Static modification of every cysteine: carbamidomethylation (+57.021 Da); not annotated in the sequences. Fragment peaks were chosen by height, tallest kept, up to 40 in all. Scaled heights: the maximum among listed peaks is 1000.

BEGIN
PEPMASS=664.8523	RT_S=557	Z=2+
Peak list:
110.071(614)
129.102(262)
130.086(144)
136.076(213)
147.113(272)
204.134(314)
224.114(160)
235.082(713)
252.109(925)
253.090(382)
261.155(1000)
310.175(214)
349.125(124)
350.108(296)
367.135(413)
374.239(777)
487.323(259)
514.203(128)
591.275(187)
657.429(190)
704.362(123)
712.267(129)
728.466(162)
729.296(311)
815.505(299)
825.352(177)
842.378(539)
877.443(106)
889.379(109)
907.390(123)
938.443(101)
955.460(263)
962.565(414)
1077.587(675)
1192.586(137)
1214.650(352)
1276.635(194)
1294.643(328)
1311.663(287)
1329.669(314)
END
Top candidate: NHDFSAGLIIGGK
Confidence: 0.99
Next best: n/a
Formula: C59H93N17O18
Calculated mass: 1327.6884 Da
Precursor mass error: +1.2 ppm
Matched intensity: 79%
Bonds covered: 12 of 12
Observed mass: 1327.690 Da
Residues whose order the peaks leave open: none
Peak labels: 110.071 -> immonium H; 129.102 -> y1-H2O; 130.086 -> y1-NH3; 147.113 -> y1; 204.134 -> y2; 224.114 -> a2; 235.082 -> b2-NH3; 252.109 -> b2; 253.090 -> internal HD; 261.155 -> y3; 349.125 -> b3-H2O; 350.108 -> b3-NH3; 367.135 -> b3; 374.239 -> y4; 487.323 -> y5; 514.203 -> b4; 657.429 -> y7; 712.267 -> b7-NH3; 728.466 -> y8; 729.296 -> b7; 825.352 -> b8-NH3; 842.378 -> b8; 938.443 -> b9-NH3; 955.460 -> b9; 962.565 -> y10; 1077.587 -> y11; 1214.650 -> y12

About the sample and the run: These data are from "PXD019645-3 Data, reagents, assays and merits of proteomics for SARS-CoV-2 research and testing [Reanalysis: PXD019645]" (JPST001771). Sample conditions: material: cells. The protease here was trypsin. Analysis was carried out on Orbitrap Fusion Lumos.